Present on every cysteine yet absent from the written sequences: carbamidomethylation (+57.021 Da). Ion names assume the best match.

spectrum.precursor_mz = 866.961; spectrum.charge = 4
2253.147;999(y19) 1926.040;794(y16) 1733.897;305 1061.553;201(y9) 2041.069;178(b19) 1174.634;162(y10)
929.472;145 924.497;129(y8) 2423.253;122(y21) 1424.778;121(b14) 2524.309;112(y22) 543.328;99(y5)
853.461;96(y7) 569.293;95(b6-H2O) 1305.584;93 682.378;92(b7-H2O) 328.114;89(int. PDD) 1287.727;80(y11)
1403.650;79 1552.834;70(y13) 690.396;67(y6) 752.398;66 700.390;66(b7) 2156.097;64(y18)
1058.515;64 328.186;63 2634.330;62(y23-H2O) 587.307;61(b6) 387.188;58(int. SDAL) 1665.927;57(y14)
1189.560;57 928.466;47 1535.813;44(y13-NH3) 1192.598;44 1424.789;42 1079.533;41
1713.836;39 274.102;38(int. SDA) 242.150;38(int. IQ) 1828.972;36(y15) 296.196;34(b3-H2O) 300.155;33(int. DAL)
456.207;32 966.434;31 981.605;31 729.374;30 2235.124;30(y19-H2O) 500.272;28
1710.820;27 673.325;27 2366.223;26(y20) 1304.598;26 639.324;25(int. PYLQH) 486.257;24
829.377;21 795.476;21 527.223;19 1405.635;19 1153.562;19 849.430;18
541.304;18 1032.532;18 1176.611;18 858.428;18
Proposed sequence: ITVSDALIQTGLPDDPYLQHLLHAYFPSALR
Posterior probability: 0.99
PTMs: none; Calculated mass: 3463.8140 Da; Cleavages seen: 20 of 30; Protein match: NAD-specific glutamate dehydrogenase (gdhB2, A0ABY3Z564); Protein positions: 1331-1361; Species: Streptomyces rimosus; Order not fixed by the main ion series: I1-A6, I8-Q9, P27-R31

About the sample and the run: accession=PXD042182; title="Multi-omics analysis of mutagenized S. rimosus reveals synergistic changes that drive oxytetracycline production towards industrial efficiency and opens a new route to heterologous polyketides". Taxon: Streptomyces rimosus subsp. rimosus. Recorded for this sample: material: cells. The proteins underwent trypsin digestion. The peptides were measured on Q Exactive HF. Fragments with a clear isotope pattern were recalculated as singly charged ions.